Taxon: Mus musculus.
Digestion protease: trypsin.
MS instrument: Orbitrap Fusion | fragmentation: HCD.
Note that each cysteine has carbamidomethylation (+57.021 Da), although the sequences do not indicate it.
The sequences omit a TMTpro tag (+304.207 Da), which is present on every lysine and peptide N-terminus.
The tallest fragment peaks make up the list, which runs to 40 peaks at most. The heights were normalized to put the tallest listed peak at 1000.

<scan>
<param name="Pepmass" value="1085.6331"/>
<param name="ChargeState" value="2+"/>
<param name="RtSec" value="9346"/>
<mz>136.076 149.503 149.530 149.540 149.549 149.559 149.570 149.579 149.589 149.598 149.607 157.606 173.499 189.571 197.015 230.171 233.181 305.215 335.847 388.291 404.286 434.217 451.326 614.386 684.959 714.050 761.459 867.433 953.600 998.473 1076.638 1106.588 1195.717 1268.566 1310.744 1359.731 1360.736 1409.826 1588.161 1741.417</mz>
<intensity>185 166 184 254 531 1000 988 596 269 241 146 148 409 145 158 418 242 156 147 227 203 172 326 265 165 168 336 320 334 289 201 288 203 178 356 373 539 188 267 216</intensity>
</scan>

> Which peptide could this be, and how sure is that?
#1 TKDIEDVFYK - 99%

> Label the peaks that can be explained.
imm(Y) at 136.076, whole tag at 305.215, y1 at 451.326, y2 at 614.386, y3 at 761.459, b3 at 953.600, prec-H2O 2+ at 1076.638, b5 at 1195.717, b6 at 1310.744, b7 at 1409.826

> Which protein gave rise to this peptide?
Serine/arginine-rich splicing factor 1 (Srsf1, Q6PDM2), residues 29 to 38.